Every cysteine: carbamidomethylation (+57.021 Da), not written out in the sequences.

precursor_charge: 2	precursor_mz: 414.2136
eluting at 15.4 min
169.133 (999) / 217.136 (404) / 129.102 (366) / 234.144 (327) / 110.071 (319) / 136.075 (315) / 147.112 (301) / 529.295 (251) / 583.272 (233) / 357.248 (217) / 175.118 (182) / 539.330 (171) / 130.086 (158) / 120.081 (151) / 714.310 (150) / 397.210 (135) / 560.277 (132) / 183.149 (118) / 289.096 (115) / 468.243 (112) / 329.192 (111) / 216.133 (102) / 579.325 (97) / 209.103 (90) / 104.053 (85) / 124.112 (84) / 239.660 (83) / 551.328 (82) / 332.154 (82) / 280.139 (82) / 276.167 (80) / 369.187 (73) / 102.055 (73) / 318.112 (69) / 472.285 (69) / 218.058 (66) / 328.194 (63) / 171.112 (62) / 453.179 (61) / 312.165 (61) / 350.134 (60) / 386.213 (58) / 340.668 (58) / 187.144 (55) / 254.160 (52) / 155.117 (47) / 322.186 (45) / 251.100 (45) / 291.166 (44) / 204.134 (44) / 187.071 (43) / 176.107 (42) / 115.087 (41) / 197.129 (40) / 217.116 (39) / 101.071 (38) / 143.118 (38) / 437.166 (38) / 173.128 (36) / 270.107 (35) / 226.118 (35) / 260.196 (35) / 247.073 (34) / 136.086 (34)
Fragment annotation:
y1 175.118
b2 218.058
b3 289.096
y3-NH3 312.165
y3 329.192
y5 539.330
Top hit: CGAPIPGR - tentative; LMNAYSK as its M+1 isotope - doubtful
Different peptides fit this precursor.
Observed mass: 826.413 Da

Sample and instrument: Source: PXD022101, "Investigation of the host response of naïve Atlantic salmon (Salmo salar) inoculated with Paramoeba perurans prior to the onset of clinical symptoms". Source organism: Salmo salar. Experimental condition: material: blood serum. The proteins underwent trypsin digestion. Run on Q Exactive, fragmented with HCD.